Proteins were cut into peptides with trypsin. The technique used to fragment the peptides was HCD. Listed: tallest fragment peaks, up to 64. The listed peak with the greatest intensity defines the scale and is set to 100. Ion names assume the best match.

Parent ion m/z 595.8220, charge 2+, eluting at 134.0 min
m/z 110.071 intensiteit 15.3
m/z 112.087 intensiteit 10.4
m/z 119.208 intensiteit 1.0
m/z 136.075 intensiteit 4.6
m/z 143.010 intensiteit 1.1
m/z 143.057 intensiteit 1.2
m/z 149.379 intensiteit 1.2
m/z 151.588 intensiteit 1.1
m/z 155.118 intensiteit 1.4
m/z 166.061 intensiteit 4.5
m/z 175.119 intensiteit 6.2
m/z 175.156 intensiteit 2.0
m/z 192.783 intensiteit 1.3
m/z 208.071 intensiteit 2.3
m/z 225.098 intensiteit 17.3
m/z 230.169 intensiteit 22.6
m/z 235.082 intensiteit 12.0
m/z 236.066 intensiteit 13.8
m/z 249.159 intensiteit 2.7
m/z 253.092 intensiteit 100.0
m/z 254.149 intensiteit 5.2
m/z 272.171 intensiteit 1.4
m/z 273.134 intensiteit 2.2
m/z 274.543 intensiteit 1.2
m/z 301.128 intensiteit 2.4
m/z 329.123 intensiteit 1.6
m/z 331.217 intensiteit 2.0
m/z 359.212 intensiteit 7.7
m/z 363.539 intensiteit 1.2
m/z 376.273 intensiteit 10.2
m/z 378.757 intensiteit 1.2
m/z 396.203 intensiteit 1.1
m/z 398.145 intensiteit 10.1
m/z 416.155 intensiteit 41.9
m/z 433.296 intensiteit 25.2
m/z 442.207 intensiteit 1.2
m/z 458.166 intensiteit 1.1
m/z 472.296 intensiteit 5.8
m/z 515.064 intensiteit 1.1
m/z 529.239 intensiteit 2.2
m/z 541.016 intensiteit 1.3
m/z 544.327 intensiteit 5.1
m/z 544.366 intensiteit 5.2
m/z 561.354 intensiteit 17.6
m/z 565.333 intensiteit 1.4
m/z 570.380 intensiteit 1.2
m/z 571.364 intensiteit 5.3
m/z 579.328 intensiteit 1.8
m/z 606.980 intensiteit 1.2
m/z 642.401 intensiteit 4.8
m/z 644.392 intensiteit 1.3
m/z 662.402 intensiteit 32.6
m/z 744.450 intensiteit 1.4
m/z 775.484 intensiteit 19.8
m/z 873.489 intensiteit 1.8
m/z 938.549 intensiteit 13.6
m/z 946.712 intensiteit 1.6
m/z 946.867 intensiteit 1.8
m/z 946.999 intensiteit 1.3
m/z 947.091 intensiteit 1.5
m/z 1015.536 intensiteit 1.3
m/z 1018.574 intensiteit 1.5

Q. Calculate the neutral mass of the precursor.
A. Neutral mass: 1189.629 Da; formula: (m/z − 1.00728) × 2.

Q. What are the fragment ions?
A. b2 at 253.092 | b3 at 416.155 | y4 at 662.402 | y2 at 433.296 | whole tag at 230.169 | y5 at 775.484 | y3 at 561.354 | a2 at 225.098 | Imm-H at 110.071 | y6 at 938.549 | b2-H2O at 235.082 | y1 at 376.273 | b3-H2O at 398.145 | y3-NH3 at 544.327 | Imm-Y at 136.075 | internal HY at 301.128 | b4 at 529.239 | internal HY-CO at 273.134 | y4-H2O at 644.392

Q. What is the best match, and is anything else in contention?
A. DHYLTQGK[TMT6plex] - 0.99

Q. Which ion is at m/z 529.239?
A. For m/z 529.239, the assignment is b4: the first 4 residues (DHYL), charge 1+.

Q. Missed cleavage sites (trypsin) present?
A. The peptide contains none.

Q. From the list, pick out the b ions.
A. b2, b3 and b4.